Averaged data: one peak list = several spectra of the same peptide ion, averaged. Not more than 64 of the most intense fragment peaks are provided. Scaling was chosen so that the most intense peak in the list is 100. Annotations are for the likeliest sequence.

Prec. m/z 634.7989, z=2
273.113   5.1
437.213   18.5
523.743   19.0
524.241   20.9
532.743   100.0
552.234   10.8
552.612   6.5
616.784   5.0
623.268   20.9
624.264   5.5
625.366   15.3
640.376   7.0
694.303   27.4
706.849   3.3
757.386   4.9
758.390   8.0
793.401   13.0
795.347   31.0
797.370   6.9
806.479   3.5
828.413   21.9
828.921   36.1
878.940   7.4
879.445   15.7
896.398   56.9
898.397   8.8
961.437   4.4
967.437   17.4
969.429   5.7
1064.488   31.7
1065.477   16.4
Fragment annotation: y3 437.213, y4 552.234, y5 623.268, y6 694.303, y7 795.347, y8 896.398, y9 967.437, y10 1064.488, y10²⁺ 532.743, y2-NH3 273.113, y10-H2O²⁺ 523.743, y10-NH3²⁺ 524.241, b10-H2O 961.437, y5 iso1 624.264, y10 iso1 1065.477
Putative peptide: GFPATTAADFDR
How sure: 0.99
Not ruled out: -
Modifications: none
Elemental formula: C56H81N15O19
Calculated monoisotopic mass: 1267.5833 Da
Backbone bonds with an ion: 8 of 11

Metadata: Biological source: Zea mays. Ions fragmented via CID.